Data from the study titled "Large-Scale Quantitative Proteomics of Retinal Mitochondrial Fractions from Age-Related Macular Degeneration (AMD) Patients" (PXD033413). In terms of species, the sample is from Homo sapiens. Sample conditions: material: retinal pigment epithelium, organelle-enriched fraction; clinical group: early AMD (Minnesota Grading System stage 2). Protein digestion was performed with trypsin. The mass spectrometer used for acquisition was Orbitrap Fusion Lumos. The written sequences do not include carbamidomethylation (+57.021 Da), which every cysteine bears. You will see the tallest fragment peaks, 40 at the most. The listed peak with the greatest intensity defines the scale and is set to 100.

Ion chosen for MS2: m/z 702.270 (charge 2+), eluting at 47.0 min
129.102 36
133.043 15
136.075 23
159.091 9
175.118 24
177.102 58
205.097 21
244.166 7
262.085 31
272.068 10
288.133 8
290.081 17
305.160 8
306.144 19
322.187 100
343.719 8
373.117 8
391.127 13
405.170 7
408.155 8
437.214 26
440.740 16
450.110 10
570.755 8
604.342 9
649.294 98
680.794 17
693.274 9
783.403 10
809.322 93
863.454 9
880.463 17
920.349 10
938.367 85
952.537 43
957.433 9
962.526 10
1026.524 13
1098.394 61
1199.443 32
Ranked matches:
#1 GFTCECPDDFR (prob. 99%)
Calculated mass: 1402.5282 Da
Order not shown by the fragments: G1-F2, P7-D8
Ion assignments: 175.118 [y1]; 322.187 [y2]; 437.214 [y3]; 649.294 [y5]; 809.322 [y6]; 405.170 [y6 2+]; 938.367 [y7]; 1098.394 [y8]; 1199.443 [y9]; 205.097 [b2]; 306.144 [b3]; 305.160 [y2-NH3]; 920.349 [y7-H2O]; 288.133 [b3-H2O]; 177.102 [a2]; 262.085 [internal TC]; 272.068 [internal CE-H2O]; 290.081 [internal CE]; 373.117 [internal CPD]; 391.127 [internal TCE]; 450.110 [internal CEC]; 133.043 [C(cam) immonium]